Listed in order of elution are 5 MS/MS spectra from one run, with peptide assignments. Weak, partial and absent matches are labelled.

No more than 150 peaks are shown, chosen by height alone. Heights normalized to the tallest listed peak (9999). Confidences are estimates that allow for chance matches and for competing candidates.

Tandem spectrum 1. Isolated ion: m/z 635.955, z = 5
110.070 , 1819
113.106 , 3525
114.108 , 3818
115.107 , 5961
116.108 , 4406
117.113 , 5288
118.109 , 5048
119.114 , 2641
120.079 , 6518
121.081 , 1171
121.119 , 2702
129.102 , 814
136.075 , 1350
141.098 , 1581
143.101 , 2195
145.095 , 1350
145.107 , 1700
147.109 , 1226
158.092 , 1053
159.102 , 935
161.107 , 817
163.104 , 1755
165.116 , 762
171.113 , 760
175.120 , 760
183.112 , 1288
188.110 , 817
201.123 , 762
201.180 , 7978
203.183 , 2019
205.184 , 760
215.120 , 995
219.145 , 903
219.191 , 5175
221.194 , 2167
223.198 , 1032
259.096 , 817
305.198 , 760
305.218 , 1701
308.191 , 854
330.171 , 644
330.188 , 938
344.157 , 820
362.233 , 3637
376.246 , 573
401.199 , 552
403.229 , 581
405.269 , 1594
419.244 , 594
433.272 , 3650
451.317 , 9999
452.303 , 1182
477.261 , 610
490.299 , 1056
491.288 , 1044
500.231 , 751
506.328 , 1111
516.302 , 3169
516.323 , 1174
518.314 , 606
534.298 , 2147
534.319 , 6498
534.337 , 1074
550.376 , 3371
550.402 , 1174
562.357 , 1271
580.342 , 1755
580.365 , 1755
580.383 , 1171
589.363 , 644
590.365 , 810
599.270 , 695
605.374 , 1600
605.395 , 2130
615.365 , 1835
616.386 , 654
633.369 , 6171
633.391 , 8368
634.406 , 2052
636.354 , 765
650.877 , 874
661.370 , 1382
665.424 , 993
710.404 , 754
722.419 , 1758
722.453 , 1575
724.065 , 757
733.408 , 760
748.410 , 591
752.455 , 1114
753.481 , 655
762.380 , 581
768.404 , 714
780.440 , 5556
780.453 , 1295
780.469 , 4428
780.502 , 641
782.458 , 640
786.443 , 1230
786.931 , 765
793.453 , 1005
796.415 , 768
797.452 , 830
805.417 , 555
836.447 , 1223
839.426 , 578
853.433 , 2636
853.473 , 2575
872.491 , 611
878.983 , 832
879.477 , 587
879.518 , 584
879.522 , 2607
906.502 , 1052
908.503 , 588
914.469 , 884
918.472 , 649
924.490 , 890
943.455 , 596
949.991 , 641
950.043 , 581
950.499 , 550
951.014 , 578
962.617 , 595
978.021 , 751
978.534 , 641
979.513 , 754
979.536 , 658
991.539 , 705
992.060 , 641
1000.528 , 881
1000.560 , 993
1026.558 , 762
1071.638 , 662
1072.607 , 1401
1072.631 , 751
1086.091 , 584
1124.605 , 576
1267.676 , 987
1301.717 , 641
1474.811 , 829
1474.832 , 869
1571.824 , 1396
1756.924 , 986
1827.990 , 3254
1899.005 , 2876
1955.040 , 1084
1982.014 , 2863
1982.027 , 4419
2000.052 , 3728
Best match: [+304.2054]-GK[+304.2054]YDIDRN[+0.9840]GGAAATVAVNAGDVK[+304.2054]
Confidence: fairly confident, 95%
Not ruled out: -
Theoretical neutral mass: 3174.7401 Da
Residues whose order the peaks leave open: K2-D4, I5-D6, R7-N8, G9-A11, V15-A16, V17-A19
Interpreted peaks: y1 at 451.317, y2 at 550.376, y3 at 665.424, y4 at 722.419, y12++ at 710.404, b1 at 362.233, b4 at 1072.607, b6++ at 650.877, b8++ at 786.443, b11 at 1756.924, b11++ at 878.983, b12 at 1827.990, b13 at 1899.005, b13++ at 949.991, b14 at 2000.052, b14++ at 1000.528, b16+++ at 724.065, y9-NH3++ at 580.342, b14-H2O at 1982.027, b14-H2O++ at 991.539, immonium Y at 136.075, reporter ion at 113.106, reporter ion at 114.108, reporter ion at 115.107, reporter ion at 116.108, reporter ion at 117.113, reporter ion at 118.109, reporter ion at 119.114, reporter ion at 121.119, b11++ isotope at 879.477, b13++ isotope at 950.499

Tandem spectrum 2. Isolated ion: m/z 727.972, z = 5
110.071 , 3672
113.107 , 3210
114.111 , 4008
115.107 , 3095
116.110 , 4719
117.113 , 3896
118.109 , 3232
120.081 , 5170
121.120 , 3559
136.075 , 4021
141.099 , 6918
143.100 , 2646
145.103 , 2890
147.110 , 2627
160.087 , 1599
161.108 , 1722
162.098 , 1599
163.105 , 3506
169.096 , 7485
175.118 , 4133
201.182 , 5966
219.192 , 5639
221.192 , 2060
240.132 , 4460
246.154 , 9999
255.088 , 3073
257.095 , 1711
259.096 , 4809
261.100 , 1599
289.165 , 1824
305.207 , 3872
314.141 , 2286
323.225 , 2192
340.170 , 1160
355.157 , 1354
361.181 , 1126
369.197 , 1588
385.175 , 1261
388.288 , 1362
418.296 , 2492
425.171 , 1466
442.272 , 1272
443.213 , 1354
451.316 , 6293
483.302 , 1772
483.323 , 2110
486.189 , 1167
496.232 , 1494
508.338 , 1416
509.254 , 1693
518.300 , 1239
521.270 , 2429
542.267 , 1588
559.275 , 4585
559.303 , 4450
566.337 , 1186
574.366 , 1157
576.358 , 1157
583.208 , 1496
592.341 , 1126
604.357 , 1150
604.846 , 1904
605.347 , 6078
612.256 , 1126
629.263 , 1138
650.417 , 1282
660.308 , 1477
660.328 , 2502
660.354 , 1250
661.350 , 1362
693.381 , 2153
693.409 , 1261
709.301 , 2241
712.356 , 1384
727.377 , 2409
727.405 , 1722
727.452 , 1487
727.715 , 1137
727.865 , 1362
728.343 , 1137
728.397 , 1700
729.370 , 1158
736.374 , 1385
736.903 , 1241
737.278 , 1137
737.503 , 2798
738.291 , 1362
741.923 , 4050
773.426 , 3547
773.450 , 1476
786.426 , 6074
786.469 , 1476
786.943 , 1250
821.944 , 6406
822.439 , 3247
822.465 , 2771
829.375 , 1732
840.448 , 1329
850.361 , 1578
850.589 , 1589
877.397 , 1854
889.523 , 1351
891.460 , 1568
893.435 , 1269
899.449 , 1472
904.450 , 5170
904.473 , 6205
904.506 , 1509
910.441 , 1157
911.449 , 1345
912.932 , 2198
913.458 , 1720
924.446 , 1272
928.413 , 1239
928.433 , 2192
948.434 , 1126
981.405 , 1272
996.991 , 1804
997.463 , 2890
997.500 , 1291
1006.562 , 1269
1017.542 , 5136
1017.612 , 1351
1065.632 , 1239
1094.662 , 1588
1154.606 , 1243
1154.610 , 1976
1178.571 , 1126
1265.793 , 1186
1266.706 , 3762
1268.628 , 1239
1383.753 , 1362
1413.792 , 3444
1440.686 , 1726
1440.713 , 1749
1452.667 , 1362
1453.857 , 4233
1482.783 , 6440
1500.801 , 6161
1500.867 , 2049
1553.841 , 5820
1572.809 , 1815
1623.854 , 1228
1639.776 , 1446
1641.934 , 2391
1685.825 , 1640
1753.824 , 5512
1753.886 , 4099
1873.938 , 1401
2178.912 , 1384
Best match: [+304.2054]-K[+304.2054]LDEN[+0.9840]GFSAAPAAPTDGDNHLMLTPTDAR via the M+1 peak
Confidence: fairly confident, 90%
Not ruled out: -
Theoretical neutral mass: 3633.8194 Da
Residues whose order the peaks leave open: P14-D16, G17-D18, P25-T26
Interpreted peaks: y1 at 175.118, y2 at 246.154, y3 at 361.181, y5 at 559.275, y6 at 660.328, y7 at 773.426, y8 at 904.450, y9 at 1017.542, y10 at 1154.610, y11 at 1268.628, y13 at 1440.686, y16 at 1753.824, y16++ at 877.397, y17++ at 912.932, y18++ at 948.434, y19++ at 996.991, y21+++ at 712.356, b1 at 737.503, b2 at 850.589, b3++ at 483.323, b4 at 1094.662, b5++ at 605.347, b6 at 1266.706, b7 at 1413.792, b8 at 1500.801, b9++ at 786.426, b10++ at 821.944, y5-NH3 at 542.267, b8-H2O at 1482.783, b9-H2O at 1553.841, int. AAP at 240.132, int. NHLM at 496.232, immonium H at 110.071, reporter ion at 113.107, reporter ion at 114.111, reporter ion at 115.107, reporter ion at 116.110, reporter ion at 117.113, reporter ion at 118.109, reporter ion at 121.120, b10++ isotope at 822.439, y19++ isotope at 997.500

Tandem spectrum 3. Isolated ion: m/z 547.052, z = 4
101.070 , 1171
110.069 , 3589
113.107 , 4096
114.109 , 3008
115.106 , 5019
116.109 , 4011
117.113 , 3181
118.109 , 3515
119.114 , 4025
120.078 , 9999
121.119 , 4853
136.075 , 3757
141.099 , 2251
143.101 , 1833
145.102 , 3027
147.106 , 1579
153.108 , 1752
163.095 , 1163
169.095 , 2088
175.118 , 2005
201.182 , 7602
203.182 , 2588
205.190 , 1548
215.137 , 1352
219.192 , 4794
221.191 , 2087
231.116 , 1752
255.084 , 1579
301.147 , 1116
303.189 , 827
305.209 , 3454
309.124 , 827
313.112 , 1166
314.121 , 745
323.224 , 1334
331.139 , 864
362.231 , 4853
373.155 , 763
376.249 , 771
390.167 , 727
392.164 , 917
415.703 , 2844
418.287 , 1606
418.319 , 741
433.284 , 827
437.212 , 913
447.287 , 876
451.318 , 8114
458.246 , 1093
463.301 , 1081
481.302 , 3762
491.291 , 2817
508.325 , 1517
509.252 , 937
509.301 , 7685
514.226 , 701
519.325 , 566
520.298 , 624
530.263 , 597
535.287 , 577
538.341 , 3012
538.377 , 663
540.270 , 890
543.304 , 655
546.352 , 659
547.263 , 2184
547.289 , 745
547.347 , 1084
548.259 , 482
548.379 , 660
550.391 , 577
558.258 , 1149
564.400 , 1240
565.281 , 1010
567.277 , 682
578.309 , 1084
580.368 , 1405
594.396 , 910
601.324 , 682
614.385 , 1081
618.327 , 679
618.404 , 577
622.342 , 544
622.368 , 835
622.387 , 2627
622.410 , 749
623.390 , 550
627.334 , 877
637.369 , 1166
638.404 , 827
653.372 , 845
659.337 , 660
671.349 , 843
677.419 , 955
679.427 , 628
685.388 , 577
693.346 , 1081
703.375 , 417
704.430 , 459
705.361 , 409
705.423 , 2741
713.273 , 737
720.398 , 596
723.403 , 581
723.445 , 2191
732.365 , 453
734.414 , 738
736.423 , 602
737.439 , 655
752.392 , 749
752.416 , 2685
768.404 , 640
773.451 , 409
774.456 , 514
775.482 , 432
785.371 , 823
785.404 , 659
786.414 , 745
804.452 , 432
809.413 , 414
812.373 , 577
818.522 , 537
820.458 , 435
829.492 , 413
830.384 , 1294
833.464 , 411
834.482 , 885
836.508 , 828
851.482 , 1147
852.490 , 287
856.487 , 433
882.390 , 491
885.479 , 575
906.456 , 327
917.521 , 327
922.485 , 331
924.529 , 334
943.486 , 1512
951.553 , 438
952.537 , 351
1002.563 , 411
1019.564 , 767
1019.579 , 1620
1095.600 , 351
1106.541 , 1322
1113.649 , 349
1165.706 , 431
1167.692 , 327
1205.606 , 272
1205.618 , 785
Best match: [+304.2054]-GFLTINSQ[+0.9840]PAVN[+0.9840]GEK[+304.2054]
Confidence: tentative, 50%
Not ruled out: [+304.2054]-GFLTINSQPAVN[+0.9840]GEK[+304.2054] via the M+1 peak - doubtful, 25%; [+304.2054]-GFLTIN[+0.9840]SQPAVN[+0.9840]GEK[+304.2054] - doubtful, 20%
Interpreted peaks under the best match: y1 at 451.318, y2 at 580.368, y4 at 752.416, y5 at 851.482, y7 at 1019.564, y9++ at 618.327, b1 at 362.231, b2 at 509.301, b3 at 622.387, b4 at 723.445, b5 at 836.508, y4-H2O at 734.414, y5-H2O at 833.464, b2-H2O at 491.291, b4-H2O at 705.423, b5-H2O at 818.522, b7-H2O at 1019.579, a2 at 481.302, a3 at 594.396, reporter ion at 113.107, reporter ion at 114.109, reporter ion at 115.106, reporter ion at 116.109, reporter ion at 117.113, reporter ion at 118.109, reporter ion at 119.114, reporter ion at 121.119, b3 isotope at 623.390, y5 isotope at 852.490

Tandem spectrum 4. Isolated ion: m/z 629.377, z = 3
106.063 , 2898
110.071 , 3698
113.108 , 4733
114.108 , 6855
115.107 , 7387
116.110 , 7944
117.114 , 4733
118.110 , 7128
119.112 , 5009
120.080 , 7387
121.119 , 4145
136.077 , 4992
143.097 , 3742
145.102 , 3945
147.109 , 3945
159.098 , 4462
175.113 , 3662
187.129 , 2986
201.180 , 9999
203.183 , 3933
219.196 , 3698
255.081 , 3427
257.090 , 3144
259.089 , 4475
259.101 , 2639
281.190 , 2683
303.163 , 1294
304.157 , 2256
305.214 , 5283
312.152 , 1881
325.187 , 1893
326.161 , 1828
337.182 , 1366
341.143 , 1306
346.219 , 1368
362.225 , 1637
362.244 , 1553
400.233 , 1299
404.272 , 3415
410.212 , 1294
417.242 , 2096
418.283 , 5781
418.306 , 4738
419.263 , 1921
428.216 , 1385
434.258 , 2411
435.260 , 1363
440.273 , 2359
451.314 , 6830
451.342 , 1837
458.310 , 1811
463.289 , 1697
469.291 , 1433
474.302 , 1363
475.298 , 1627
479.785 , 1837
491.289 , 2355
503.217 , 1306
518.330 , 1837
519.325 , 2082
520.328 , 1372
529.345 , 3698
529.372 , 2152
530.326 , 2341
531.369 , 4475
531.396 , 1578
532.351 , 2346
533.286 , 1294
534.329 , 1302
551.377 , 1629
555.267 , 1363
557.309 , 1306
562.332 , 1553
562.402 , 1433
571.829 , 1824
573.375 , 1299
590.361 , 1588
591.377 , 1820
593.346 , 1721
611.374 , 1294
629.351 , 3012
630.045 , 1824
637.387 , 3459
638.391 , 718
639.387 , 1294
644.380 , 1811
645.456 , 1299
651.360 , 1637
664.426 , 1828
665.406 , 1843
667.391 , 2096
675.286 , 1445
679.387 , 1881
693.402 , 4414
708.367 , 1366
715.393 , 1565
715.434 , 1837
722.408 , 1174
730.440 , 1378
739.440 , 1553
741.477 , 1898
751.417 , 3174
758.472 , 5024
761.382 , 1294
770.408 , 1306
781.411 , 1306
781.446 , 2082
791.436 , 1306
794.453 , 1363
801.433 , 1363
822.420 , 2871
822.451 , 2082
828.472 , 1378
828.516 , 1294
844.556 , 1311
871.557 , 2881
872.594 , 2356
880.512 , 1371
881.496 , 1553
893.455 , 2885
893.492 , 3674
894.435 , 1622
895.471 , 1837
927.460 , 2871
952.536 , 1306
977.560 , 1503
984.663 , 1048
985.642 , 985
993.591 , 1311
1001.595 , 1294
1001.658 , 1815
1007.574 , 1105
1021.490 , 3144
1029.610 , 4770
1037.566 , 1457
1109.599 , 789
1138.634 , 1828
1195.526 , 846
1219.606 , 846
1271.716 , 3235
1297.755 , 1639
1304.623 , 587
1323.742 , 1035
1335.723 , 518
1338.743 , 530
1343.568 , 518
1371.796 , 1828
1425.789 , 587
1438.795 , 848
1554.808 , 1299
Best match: no reliable match

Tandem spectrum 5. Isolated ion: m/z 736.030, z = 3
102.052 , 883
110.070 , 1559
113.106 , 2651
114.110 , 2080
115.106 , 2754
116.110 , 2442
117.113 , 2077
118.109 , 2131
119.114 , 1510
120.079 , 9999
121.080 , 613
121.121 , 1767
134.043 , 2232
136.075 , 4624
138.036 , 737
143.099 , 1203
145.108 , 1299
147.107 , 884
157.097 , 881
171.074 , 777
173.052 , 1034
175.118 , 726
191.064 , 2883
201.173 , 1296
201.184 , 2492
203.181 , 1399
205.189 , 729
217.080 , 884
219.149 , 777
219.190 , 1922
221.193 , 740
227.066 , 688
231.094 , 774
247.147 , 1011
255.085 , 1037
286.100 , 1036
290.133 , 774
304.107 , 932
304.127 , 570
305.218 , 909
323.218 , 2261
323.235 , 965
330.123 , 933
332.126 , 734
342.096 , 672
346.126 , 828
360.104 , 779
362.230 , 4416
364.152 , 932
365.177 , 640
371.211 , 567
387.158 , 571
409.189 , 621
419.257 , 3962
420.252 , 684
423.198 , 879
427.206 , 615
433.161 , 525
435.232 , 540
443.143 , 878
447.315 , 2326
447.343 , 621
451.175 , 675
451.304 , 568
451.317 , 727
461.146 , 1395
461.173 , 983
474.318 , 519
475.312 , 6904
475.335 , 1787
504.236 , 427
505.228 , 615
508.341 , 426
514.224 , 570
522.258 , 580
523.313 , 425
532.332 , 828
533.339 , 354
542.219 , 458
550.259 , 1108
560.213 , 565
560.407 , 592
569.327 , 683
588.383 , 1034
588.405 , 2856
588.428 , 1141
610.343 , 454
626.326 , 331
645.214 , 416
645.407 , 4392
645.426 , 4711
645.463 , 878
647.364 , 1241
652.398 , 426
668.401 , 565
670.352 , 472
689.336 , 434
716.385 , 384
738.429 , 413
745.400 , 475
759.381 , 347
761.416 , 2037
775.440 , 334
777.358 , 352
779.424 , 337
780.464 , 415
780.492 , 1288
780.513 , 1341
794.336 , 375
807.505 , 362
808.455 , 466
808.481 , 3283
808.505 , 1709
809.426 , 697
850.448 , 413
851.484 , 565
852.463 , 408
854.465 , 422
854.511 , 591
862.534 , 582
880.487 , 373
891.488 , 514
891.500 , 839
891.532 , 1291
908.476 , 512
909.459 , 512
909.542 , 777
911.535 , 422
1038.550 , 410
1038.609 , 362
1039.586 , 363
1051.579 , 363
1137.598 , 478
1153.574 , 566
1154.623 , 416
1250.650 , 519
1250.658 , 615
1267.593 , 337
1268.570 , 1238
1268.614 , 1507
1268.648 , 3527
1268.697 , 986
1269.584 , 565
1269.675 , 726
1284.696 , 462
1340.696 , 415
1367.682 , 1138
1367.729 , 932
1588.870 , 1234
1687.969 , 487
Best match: [+304.2054]-GILGYTEDDVVSTDFVGD
Confidence: confident, 99%
Not ruled out: -
Theoretical neutral mass: 2205.0632 Da
Residues whose order the peaks leave open: V11-F15
Interpreted peaks: y1 at 134.043, y2 at 191.064, y3 at 290.133, b1 at 362.230, b2 at 475.312, b3 at 588.405, b4 at 645.426, b5 at 808.481, b6 at 909.542, b7 at 1038.550, b8 at 1153.574, b9 at 1268.648, b10 at 1367.682, y2-H2O at 173.052, b6-H2O at 891.532, a2 at 447.315, a3 at 560.407, int. TEDD at 461.146, immonium Y at 136.075, reporter ion at 113.106, reporter ion at 114.110, reporter ion at 115.106, reporter ion at 116.110, reporter ion at 117.113, reporter ion at 118.109, reporter ion at 119.114, reporter ion at 121.121

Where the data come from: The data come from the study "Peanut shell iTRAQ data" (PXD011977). Sample: Arachis hypogaea. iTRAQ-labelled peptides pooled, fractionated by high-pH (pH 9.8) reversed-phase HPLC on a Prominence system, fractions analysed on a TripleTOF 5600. Sample details: run type: fraction series; material: shell; extract: high-pH reversed-phase peptide fraction; itraq channels: mixed treatment conditions. The protease used was trypsin. Analysis was carried out on TripleTOF 5600.